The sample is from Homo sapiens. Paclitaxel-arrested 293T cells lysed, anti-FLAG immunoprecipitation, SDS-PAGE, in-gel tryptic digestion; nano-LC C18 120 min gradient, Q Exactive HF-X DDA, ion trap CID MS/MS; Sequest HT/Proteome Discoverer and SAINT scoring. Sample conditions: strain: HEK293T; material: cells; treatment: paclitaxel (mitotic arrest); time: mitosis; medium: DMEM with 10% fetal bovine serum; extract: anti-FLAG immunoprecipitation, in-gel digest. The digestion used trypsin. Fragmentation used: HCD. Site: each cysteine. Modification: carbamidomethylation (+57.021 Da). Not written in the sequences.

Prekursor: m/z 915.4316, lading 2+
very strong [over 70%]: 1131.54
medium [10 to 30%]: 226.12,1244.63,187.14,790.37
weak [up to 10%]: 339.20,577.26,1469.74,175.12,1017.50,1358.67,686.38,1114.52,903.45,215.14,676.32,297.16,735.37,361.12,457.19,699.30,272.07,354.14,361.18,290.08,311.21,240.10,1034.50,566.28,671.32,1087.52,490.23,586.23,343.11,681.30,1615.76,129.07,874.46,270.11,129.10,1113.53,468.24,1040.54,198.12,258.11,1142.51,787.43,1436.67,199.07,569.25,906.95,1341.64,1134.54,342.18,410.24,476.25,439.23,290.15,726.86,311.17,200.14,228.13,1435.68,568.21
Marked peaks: y1 (175.12); int. PQ-CO (198.12); int. PQ (226.12); b2-H2O (272.07); b2 (290.08); int. APQ (297.16); int. PQI (339.20); b3-H2O (343.11); b3 (361.12); int. APQI (410.24); int. CAPQ (457.19); y4 (476.25); y10++ (566.28); b5-H2O (568.21); b5 (586.23); a6 (671.32); b6-H2O (681.30); y6 (686.38); b6 (699.30); y13-NH3++ (726.86); y13++ (735.37); y7 (787.43); y8 (874.46); y9 (1034.50); y10-H2O (1113.53); y10-NH3 (1114.52); y10 (1131.54); y11 (1244.63); y13 (1469.74)
Candidates:
* ECAPQIPCSTPIATER	99%
Molecular formula: C75H124N22O27S2 | Theoretical neutral mass: 1828.8448 Da | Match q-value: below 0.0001 | Protein: PiggyBac transposable element-derived protein 1 (PGBD1, Q96JS3) | Species: Homo sapiens | Order not shown by the fragments: E1-C2, P4-Q5, P11-I12, A13-E15